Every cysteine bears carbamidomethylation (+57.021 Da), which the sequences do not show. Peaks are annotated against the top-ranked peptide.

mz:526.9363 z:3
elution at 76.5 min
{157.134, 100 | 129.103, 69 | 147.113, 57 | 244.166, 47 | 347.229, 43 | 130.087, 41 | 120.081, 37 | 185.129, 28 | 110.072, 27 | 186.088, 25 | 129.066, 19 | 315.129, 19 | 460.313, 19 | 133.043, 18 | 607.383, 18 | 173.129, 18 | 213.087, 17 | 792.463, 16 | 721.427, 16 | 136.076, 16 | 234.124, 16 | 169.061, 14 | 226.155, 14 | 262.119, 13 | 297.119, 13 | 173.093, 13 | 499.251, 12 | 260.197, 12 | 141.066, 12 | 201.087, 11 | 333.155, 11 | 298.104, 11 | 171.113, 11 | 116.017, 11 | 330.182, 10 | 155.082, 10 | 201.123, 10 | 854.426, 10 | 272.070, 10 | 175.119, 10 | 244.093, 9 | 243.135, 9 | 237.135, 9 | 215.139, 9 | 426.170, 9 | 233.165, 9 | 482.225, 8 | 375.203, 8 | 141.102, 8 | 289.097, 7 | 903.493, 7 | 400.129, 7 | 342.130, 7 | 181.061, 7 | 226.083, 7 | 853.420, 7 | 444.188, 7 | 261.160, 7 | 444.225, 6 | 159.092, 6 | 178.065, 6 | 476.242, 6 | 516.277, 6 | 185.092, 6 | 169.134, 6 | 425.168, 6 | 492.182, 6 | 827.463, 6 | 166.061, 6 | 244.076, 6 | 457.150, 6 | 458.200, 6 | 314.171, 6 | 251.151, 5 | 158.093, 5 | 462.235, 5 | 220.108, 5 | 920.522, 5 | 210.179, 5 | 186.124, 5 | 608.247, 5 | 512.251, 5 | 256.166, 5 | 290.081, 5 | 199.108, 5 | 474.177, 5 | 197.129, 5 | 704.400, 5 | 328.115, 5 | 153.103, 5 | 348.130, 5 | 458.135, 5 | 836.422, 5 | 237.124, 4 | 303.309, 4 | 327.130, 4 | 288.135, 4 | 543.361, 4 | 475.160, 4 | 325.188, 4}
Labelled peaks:
| m/z | ion |
|---|---|
| 120.081 | imm F |
| 129.103 | y1-H2O |
| 130.087 | y1-NH3 |
| 133.043 | imm C(cam) |
| 147.113 | y1 |
| 157.134 | a2 |
| 185.129 | b2 |
| 256.166 | b3 |
| 260.197 | y2 |
| 297.119 | int ANE-H2O |
| 315.129 | int ANE |
| 333.155 | int ANF |
| 347.229 | y3 |
| 375.203 | int NFI |
| 460.313 | y4 |
| 462.235 | int NFIS |
| 474.177 | int CQAN |
| 475.160 | int ANEC |
| 482.225 | b5-NH3 |
| 499.251 | b5 |
| 607.383 | y5 |
| 704.400 | y6-NH3 |
| 721.427 | y6 |
| 792.463 | y7 |
| 903.493 | y8-NH3 |
| 920.522 | y8 |
Rank 1: AIANECQANFISIK - 99%
Error: -0.1 ppm; Share of listed intensity explained: 47%; Cleavages seen: 11 of 13; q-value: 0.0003; Source protein: Transitional endoplasmic reticulum ATPase (Vcp, Q01853); Residues: 530-543; Organism: Mus musculus; Precursor neutral mass: 1577.787 Da; Order not shown by the fragments: A1-I2, N4-E5

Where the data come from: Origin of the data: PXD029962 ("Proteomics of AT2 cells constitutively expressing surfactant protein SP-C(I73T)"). Sample organism: Mus musculus. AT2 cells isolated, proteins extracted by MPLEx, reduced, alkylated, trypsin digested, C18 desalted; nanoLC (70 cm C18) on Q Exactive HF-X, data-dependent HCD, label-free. Proteins were digested with trypsin. MS/MS fragmentation: HCD.